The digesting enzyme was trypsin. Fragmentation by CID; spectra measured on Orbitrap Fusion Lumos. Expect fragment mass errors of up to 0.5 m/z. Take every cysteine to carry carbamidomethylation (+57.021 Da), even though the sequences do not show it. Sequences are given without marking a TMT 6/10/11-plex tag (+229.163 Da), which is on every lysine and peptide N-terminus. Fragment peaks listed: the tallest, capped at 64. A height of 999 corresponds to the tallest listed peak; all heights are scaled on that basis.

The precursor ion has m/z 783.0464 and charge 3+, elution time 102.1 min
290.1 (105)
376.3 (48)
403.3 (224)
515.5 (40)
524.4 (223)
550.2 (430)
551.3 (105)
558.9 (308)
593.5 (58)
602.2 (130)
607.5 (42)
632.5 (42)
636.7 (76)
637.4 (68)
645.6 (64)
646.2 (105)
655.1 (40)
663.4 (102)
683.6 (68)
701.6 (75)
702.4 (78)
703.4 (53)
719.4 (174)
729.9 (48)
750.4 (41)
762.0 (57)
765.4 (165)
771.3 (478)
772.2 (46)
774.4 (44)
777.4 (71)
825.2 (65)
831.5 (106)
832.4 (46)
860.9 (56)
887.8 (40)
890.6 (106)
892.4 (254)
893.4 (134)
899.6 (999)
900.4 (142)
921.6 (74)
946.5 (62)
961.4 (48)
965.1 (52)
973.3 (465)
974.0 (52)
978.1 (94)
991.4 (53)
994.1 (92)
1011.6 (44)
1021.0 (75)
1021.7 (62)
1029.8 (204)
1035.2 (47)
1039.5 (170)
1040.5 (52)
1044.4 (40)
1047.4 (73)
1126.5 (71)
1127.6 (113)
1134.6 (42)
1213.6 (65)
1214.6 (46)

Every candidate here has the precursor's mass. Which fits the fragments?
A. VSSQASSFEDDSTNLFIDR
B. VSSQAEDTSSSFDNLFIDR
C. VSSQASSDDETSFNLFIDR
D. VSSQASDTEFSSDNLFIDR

Best fit: B
Count the b and y ions that match: 7 for A, 16 for B, 8 for C and 10 for D.

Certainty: firm, 99%
Peaks accounted for: 290.1 (y2 +DR), 403.3 (y3 +I), 550.2 (y4 +F), 663.4 (y5 +L), 892.4 (y7 +DN), 1039.5 (y8 +F), 1126.5 (y9 +S), 1213.6 (y10 +S), 607.5 (y10++), 702.4 (b5), 831.5 (b6 +E), 946.5 (b7 +D), 1047.4 (b8 +T), 524.4 (b8++), 1134.6 (b9 +S), 899.6 (b15++), 973.3 (b16++ +F), 1029.8 (b17++ +I), 558.9 (b9-H2O++), 602.2 (b10-H2O++), 719.4 (b12-H2O++), 890.6 (b15-H2O++), 551.3 (y4 M+1), 832.4 (b6 M+1), 893.4 (y7 M+1), 1040.5 (y8 M+1), 1214.6 (y10 M+1)